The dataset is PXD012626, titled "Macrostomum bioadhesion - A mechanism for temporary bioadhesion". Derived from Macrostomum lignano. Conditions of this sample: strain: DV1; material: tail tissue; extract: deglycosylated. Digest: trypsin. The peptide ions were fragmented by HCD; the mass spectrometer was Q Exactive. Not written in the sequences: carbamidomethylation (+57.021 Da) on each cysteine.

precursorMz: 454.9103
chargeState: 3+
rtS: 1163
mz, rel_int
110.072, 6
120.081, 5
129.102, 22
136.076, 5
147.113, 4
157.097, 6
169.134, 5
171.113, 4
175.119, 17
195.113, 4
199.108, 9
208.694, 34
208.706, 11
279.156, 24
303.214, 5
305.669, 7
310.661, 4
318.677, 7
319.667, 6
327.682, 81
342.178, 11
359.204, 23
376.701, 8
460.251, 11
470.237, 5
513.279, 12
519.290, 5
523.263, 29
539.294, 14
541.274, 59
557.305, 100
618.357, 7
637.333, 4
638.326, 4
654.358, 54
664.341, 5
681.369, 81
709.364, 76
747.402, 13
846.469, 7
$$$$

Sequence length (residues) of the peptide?
Residues: 13.

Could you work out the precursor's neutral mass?
In daltons, 1361.709, from (m/z − 1.00728) × 3.

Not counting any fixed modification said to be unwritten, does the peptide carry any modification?
No reportable modification.

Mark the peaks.
175.119 (y1); 359.204 (y3); 460.251 (y4); 557.305 (y5); 279.156 (y5²⁺); 654.358 (y6); 327.682 (y6²⁺); 541.274 (b5); 638.326 (b6); 319.667 (b6²⁺); 709.364 (b7); 342.178 (y3-NH3); 539.294 (y5-H2O); 637.333 (y6-NH3); 318.677 (y6-H2O²⁺); 523.263 (b5-H2O); 310.661 (b6-H2O²⁺); 513.279 (a5); 681.369 (a7); 171.113 (internal PT-CO); 195.113 (internal PP); 199.108 (internal PT)

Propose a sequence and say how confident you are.
* RPAESPAPPTPSR [99%]
Looks chimeric with: VGGSSEVEVSEKR (3+, m/z 454.90): 157.097 (b2); 303.214 (y2); 519.290 (y4); 618.357 (y5); 747.402 (y6); 846.469 (y7)